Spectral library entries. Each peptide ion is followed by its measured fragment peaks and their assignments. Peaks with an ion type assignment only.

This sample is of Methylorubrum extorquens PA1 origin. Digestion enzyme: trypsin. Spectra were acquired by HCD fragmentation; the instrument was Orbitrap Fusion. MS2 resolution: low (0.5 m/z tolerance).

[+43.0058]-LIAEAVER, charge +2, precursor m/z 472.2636
129.1	52	a1
157.1	44	b1
175.1	16	y1
270.1	30	b2
304.1	6	y2
341.4	7	b3
403.2	12	y3
470.2	4	b4
585.3	10	y5-H2O
603.4	31	y5
604.3	8	y5 isotope
674.4	100	y6
675.4	24	y6 isotope
787.5	25	y7
788.5	7	y7 isotope
Assignment confidence: highly likely